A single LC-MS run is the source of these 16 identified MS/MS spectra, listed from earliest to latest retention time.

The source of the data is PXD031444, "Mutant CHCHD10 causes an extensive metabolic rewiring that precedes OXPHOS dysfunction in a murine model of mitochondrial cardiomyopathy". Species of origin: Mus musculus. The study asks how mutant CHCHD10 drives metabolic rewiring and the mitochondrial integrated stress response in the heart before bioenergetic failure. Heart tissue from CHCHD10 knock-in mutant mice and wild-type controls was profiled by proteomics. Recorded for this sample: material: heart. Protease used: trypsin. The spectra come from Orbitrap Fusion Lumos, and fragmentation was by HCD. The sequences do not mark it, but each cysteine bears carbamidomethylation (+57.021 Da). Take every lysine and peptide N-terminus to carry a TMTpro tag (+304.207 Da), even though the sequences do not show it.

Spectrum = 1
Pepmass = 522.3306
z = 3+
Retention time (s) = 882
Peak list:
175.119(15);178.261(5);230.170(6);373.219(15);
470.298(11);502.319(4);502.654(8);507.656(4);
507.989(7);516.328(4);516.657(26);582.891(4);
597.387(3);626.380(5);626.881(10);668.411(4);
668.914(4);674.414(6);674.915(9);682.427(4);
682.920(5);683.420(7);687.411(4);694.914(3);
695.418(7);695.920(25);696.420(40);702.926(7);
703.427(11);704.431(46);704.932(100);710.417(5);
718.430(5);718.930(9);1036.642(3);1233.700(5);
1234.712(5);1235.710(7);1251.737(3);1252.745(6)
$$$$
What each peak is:
| m/z | ion |
|---|---|
| 175.119 | y1 |
| 373.219 | y3 |
| 516.328 | parent-H2O 3+ |
| 516.657 | parent-NH3 3+ |
| 687.411 | b7-NH3 2+ |
Call: LKGREPTR
How sure: 90%
Precursor error: -0.4 ppm
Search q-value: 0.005
Taxon: Mus musculus

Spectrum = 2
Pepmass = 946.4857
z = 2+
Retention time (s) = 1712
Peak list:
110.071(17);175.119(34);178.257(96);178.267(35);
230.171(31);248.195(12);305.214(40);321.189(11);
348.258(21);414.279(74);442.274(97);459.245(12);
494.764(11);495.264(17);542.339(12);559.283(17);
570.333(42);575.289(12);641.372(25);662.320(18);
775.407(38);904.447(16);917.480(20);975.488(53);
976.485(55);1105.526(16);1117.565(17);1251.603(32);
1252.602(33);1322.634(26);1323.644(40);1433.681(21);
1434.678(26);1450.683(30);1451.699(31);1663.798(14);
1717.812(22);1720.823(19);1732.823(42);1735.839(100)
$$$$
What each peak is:
| m/z | ion |
|---|---|
| 110.071 | Imm-H |
| 175.119 | y1 |
| 305.214 | tag ion |
| 414.279 | a1 |
| 442.274 | b1 |
| 542.339 | a2 |
| 559.283 | b7 2+ |
| 570.333 | b2 |
| 575.289 | y5 |
| 641.372 | b3 |
| 662.320 | y6 |
| 775.407 | y7 |
| 904.447 | y8 |
| 917.480 | b5 |
| 975.488 | y9 |
| 976.485 | y9 isotope |
| 1117.565 | b7 |
| 1251.603 | y11 |
| 1252.602 | y11 isotope |
| 1322.634 | y12 |
| 1323.644 | y12 isotope |
| 1433.681 | y13-NH3 |
| 1434.678 | y13-NH3 isotope |
| 1450.683 | y13 |
Call: HQAFEAELSANQSR
How sure: 99%
Precursor error: +3.2 ppm
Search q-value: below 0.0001
Taxon: Mus musculus

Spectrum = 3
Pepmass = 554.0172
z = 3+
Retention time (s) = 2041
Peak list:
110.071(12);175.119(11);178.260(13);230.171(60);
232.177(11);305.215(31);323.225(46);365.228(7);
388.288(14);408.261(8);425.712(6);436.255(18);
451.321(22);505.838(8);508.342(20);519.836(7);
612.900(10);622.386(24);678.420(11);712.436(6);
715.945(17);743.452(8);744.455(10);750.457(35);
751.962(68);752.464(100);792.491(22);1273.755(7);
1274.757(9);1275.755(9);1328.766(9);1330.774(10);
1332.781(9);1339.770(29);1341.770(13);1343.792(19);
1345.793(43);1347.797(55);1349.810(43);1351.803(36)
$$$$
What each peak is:
| m/z | ion |
|---|---|
| 305.215 | tag ion |
| 408.261 | a1 |
| 436.255 | b1 |
| 451.321 | y1 |
| 508.342 | y2 |
| 519.836 | b4 2+ |
| 612.900 | y6 2+ |
| 622.386 | y3 |
| 792.491 | y5 |
Call: MKGLNGK
How sure: 90%
Precursor error: -1.5 ppm
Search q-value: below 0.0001
Taxon: Mus musculus

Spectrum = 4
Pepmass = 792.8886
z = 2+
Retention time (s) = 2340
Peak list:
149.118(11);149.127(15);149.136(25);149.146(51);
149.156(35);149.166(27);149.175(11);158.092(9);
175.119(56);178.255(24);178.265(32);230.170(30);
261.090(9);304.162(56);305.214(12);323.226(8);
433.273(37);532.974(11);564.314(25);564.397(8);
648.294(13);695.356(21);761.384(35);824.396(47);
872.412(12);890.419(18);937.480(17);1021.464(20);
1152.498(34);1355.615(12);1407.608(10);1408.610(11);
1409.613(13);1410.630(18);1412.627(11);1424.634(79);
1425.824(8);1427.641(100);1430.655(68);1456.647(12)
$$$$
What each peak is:
| m/z | ion |
|---|---|
| 158.092 | y1-NH3 |
| 175.119 | y1 |
| 304.162 | y2 |
| 305.214 | tag ion |
| 433.273 | b1 |
| 564.314 | b2 |
| 648.294 | y5 |
| 695.356 | b3 |
| 761.384 | y6 |
| 824.396 | b4 |
| 872.412 | y7-H2O |
| 890.419 | y7 |
| 937.480 | b5 |
| 1021.464 | y8 |
| 1152.498 | y9 |
Call: QMMELSQEER
How sure: 99%
Precursor error: +1.2 ppm
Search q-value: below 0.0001
Taxon: Mus musculus

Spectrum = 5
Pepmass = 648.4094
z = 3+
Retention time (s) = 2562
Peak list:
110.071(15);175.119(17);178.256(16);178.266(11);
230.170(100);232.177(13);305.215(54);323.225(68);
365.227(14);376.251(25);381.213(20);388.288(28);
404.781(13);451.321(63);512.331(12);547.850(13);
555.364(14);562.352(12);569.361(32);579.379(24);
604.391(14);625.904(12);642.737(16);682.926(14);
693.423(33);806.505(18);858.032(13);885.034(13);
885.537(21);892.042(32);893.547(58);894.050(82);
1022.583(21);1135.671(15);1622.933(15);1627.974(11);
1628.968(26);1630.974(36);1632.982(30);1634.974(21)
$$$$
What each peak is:
| m/z | ion |
|---|---|
| 305.215 | tag ion |
| 376.251 | b1 |
| 404.781 | b2 2+ |
| 451.321 | y1 |
| 562.352 | y2-NH3 |
| 569.361 | b5 2+ |
| 579.379 | y2 |
| 625.904 | b6 2+ |
| 642.737 | parent-NH3 3+ |
| 682.926 | b7 2+ |
| 693.423 | y3 |
| 806.505 | y4 |
| 1022.583 | y6 |
| 1135.671 | y7 |
Call: AKLSELNQK
How sure: 99%
Precursor error: +1.6 ppm
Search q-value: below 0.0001
Taxon: Mus musculus

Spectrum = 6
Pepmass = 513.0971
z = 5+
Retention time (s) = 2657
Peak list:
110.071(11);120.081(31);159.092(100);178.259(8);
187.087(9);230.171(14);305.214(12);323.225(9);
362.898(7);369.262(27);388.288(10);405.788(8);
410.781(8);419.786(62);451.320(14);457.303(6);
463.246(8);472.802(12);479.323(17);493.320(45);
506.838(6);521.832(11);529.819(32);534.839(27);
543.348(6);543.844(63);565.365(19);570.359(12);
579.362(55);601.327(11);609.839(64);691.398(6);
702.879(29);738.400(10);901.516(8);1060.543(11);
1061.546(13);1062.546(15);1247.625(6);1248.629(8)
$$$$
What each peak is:
| m/z | ion |
|---|---|
| 110.071 | Imm-H |
| 120.081 | Imm-F |
| 159.092 | Imm-W |
| 305.214 | tag ion |
| 369.262 | b1 2+ |
| 410.781 | b2-H2O 2+ |
| 419.786 | b2 2+ |
| 451.320 | y1 |
| 472.802 | y5 2+ |
| 493.320 | b3 2+ |
| 529.819 | y6 2+ |
| 534.839 | b4-H2O 2+ |
| 543.844 | b4 2+ |
| 570.359 | b5-H2O 2+ |
| 579.362 | b5 2+ |
| 601.327 | y7-NH3 2+ |
| 609.839 | y7 2+ |
| 702.879 | y8 2+ |
| 738.400 | y9 2+ |
Call: KTFTAWCNSHLRK
How sure: 99%
Precursor error: -1.1 ppm
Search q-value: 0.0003

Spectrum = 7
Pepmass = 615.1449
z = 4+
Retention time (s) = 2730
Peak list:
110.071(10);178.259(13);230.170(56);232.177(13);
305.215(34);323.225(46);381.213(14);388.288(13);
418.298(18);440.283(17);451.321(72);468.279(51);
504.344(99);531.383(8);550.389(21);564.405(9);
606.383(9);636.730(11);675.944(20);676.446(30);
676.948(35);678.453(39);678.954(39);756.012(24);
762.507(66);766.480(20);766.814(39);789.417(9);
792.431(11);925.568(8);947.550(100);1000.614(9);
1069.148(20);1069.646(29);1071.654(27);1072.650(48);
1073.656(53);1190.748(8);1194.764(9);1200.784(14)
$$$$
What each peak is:
| m/z | ion |
|---|---|
| 305.215 | tag ion |
| 418.298 | b1 |
| 451.321 | y1 |
| 504.344 | b5 3+ |
| 531.383 | b2 |
| 550.389 | y2 |
| 636.730 | b9 3+ |
| 756.012 | b5 2+ |
| 947.550 | y6 |
Call: LLKKDPGNEVK
How sure: 99%
Precursor error: +1.3 ppm
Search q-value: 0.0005
Taxon: Mus musculus

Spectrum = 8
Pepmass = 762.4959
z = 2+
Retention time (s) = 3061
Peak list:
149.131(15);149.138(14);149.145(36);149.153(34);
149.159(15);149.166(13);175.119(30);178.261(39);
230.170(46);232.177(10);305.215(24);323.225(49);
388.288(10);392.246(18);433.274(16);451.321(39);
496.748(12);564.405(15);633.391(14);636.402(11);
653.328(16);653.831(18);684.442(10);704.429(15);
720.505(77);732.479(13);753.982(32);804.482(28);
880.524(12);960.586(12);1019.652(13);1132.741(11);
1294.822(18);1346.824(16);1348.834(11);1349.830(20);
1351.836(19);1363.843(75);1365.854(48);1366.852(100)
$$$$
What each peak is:
| m/z | ion |
|---|---|
| 175.119 | y1 |
| 305.215 | tag ion |
| 392.246 | b1 |
| 720.505 | y3 |
| 753.982 | parent-NH3 2+ |
| 804.482 | b5 |
| 1019.652 | y6 |
| 1132.741 | y7 |
Call: SLALDLKR
How sure: 98%
Precursor error: +5.3 ppm
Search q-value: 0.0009
Taxon: Mus musculus

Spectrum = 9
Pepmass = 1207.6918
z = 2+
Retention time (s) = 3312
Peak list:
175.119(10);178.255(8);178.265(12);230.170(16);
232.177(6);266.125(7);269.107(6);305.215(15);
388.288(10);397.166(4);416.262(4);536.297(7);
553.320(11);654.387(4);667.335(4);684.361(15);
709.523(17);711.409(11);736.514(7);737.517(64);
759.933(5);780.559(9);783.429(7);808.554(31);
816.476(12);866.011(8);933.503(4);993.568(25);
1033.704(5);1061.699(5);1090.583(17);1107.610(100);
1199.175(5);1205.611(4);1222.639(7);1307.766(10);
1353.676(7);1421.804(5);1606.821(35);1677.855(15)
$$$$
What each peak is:
| m/z | ion |
|---|---|
| 175.119 | y1 |
| 266.125 | int. HQ |
| 269.107 | int. MH |
| 305.215 | tag ion |
| 397.166 | int. MHQ |
| 416.262 | y3 |
| 536.297 | y4-NH3 |
| 553.320 | y4 |
| 667.335 | y5-NH3 |
| 684.361 | y5 |
| 709.523 | a1 |
| 711.409 | b8 2+ |
| 737.517 | b1 |
| 759.933 | b9 2+ |
| 780.559 | a2 |
| 783.429 | y6 |
| 808.554 | b2 |
| 816.476 | b10 2+ |
| 866.011 | b11 2+ |
| 993.568 | y8 |
| 1033.704 | a5 |
| 1061.699 | b5 |
| 1090.583 | y9-NH3 |
| 1107.610 | y9 |
| 1199.175 | parent-NH3 2+ |
| 1205.611 | y10-NH3 |
| 1222.639 | y10 |
| 1307.766 | b7 |
| 1353.676 | y11 |
| 1421.804 | b8 |
| 1606.821 | y14 |
| 1677.855 | y15 |
Call: KAPGVMDNPLVMHQLR
How sure: 99%
Precursor error: +4.4 ppm
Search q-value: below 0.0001
Taxon: Mus musculus

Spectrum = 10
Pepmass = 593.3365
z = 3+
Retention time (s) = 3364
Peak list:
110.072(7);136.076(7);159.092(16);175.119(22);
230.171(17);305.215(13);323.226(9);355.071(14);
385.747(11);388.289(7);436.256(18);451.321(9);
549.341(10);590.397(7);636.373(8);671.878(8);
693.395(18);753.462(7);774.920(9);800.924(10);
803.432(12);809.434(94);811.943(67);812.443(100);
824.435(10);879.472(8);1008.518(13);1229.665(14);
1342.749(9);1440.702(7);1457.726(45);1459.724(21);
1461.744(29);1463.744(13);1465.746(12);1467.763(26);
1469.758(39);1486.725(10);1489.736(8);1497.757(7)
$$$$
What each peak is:
| m/z | ion |
|---|---|
| 136.076 | Imm-Y |
| 159.092 | Imm-W |
| 175.119 | y1 |
| 305.215 | tag ion |
| 385.747 | y3 2+ |
| 436.256 | b1 |
| 549.341 | b2 |
| 590.397 | y2-NH3 |
| 636.373 | b3 |
| 671.878 | y8 2+ |
| 693.395 | b4 |
| 753.462 | y3-NH3 |
| 879.472 | b5 |
| 1008.518 | b6 |
| 1229.665 | y7 |
| 1342.749 | y8 |
Call: MLSGWEYKR
How sure: 99%
Precursor error: +1.9 ppm
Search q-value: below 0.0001
Taxon: Mus musculus

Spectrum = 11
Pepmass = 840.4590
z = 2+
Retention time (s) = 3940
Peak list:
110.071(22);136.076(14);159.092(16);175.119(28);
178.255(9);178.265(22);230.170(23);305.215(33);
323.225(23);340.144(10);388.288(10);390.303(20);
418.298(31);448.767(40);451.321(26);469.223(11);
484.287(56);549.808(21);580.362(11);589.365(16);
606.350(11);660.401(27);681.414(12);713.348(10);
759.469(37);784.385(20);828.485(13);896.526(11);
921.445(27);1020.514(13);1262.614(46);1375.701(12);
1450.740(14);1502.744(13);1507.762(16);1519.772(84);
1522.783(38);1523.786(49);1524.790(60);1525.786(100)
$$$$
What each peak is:
| m/z | ion |
|---|---|
| 110.071 | Imm-H |
| 136.076 | Imm-Y |
| 175.119 | y1 |
| 305.215 | tag ion |
| 340.144 | int. HAM |
| 390.303 | a1 |
| 418.298 | b1 |
| 448.767 | b6 2+ |
| 469.223 | y3 |
| 484.287 | b7 2+ |
| 549.808 | b8 2+ |
| 589.365 | b3 |
| 606.350 | b9 2+ |
| 660.401 | b4 |
| 713.348 | y5 |
| 759.469 | b5 |
| 784.385 | y6 |
| 896.526 | b6 |
| 921.445 | y7 |
| 1020.514 | y8 |
| 1262.614 | y11 |
Call: LGNAVHAMIMYR
How sure: 99%
Precursor error: +3.7 ppm
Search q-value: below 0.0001
Taxon: Mus musculus

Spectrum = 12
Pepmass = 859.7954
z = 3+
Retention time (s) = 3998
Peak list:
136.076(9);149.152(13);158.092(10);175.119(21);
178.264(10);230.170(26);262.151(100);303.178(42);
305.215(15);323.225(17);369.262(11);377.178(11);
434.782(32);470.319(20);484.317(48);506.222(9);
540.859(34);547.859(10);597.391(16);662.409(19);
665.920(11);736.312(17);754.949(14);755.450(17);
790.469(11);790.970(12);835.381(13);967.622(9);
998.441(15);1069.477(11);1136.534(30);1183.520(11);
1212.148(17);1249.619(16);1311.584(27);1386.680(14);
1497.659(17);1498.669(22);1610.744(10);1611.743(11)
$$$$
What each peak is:
| m/z | ion |
|---|---|
| 136.076 | Imm-Y |
| 158.092 | y1-NH3 |
| 175.119 | y1 |
| 262.151 | y2 |
| 305.215 | tag ion |
| 369.262 | b1 2+ |
| 377.178 | y3 |
| 434.782 | b2 2+ |
| 484.317 | b3 2+ |
| 506.222 | y4 |
| 540.859 | b4 2+ |
| 662.409 | b6 2+ |
| 736.312 | y6 |
| 754.949 | b8 2+ |
| 755.450 | b8 2+ isotope |
| 790.469 | b9 2+ |
| 790.970 | b9 2+ isotope |
| 835.381 | y7 |
| 967.622 | b3 |
| 998.441 | y8 |
| 1069.477 | y9 |
| 1183.520 | y10 |
| 1311.584 | y12 |
| 1497.659 | y13 |
| 1498.669 | y13 isotope |
| 1610.744 | y14 |
| 1611.743 | y14 isotope |
Call: KMVIWGANAYVTEEDSR
How sure: 99%
Precursor error: +3.5 ppm
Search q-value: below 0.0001
Taxon: Mus musculus

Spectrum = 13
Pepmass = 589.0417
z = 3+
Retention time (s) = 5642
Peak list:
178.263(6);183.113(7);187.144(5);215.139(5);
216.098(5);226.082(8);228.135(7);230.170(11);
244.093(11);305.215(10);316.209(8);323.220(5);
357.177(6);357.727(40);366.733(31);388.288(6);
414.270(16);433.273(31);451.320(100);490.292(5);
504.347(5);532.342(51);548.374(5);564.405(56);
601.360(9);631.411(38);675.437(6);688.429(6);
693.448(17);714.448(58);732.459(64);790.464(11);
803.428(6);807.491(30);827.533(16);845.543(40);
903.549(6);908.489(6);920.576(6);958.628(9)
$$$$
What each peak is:
| m/z | ion |
|---|---|
| 187.144 | int. TL-CO |
| 215.139 | int. TL |
| 216.098 | int. NE-CO |
| 226.082 | int. NE-H2O |
| 228.135 | int. LN |
| 244.093 | int. NE |
| 305.215 | tag ion |
| 357.177 | int. LNE |
| 433.273 | b1 |
| 451.320 | y1 |
| 504.347 | a2 |
| 532.342 | b2 |
| 564.405 | y2 |
| 631.411 | b3 |
| 675.437 | y3-H2O |
| 693.448 | y3 |
| 714.448 | b4-H2O |
| 732.459 | b4 |
| 790.464 | y4-NH3 |
| 807.491 | y4 |
| 827.533 | b5-H2O |
| 845.543 | b5 |
| 903.549 | y5-NH3 |
| 920.576 | y5 |
| 958.628 | b6 |
Call: QVVTLLNELK
How sure: 99%
Precursor error: +1.5 ppm
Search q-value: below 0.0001

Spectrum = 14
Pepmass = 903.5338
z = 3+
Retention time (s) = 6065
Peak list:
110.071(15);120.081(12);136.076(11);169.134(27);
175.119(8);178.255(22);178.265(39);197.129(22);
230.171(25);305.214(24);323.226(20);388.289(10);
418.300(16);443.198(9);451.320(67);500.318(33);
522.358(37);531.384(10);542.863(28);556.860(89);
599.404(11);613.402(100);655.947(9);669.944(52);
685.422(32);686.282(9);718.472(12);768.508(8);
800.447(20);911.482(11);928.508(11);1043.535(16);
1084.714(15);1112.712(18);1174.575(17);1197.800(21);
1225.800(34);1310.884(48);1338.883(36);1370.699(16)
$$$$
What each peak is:
| m/z | ion |
|---|---|
| 136.076 | Imm-Y |
| 169.134 | int. PV-CO |
| 197.129 | int. PV |
| 305.214 | tag ion |
| 443.198 | int. PVMD |
| 451.320 | y1 |
| 500.318 | b6 2+ |
| 522.358 | y2 |
| 556.860 | b7 2+ |
| 613.402 | b8 2+ |
| 669.944 | b9 2+ |
| 685.422 | y3 |
| 686.282 | int. PVMDQD |
| 718.472 | b10 2+ |
| 800.447 | y4 |
| 911.482 | y5-NH3 |
| 928.508 | y5 |
| 1043.535 | y6 |
| 1084.714 | a7 |
| 1112.712 | b7 |
| 1174.575 | y7 |
| 1197.800 | a8 |
| 1225.800 | b8 |
| 1310.884 | a9 |
| 1338.883 | b9 |
| 1370.699 | y9 |
Call: RPILQSLLLPVMDQDYAK
How sure: 90%
Precursor error: +7.5 ppm
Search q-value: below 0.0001
Taxon: Mus musculus

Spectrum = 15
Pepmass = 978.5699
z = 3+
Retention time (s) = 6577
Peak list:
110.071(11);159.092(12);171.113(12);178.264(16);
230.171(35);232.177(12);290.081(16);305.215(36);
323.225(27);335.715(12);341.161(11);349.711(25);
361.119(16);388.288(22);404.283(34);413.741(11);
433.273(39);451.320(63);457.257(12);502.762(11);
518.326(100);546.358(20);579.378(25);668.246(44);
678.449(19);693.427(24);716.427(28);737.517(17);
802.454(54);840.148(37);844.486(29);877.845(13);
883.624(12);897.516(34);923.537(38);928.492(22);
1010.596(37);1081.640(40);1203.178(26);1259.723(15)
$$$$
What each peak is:
| m/z | ion |
|---|---|
| 159.092 | Imm-W |
| 305.215 | tag ion |
| 341.161 | int. PGW |
| 433.273 | b1 |
| 451.320 | y1 |
| 546.358 | b2 |
| 693.427 | b3 |
| 883.624 | y2 |
| 897.516 | b5 |
| 1010.596 | b6 |
| 1081.640 | b7 |
Call: QIFFGLAPGWVVNMADKK
How sure: 90%
Precursor error: +2.0 ppm
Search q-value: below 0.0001
Taxon: Mus musculus

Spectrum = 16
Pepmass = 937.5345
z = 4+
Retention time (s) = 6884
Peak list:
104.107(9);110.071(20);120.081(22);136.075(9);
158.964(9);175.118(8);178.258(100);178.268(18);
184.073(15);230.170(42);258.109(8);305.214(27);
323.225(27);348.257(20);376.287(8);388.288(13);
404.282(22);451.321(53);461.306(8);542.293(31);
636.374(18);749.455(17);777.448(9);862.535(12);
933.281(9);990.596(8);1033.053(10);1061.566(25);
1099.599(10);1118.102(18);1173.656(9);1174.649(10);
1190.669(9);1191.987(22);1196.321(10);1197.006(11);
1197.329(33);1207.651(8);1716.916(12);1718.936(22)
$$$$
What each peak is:
| m/z | ion |
|---|---|
| 120.081 | Imm-F |
| 305.214 | tag ion |
| 376.287 | a1 |
| 404.282 | b1 |
| 451.321 | y1 |
| 636.374 | b3 |
| 749.455 | b4 |
| 862.535 | b5 |
| 933.281 | parent-NH3 4+ |
| 990.596 | b6 |
| 1033.053 | b15 2+ |
| 1061.566 | b16 2+ |
| 1099.599 | b23 3+ |
| 1118.102 | b17 2+ |
| 1174.649 | b18 2+ |
Call: VTMILQSPSFREELEGLIQEQMKK
How sure: 90%
Precursor error: +4.2 ppm
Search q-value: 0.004
Taxon: Mus musculus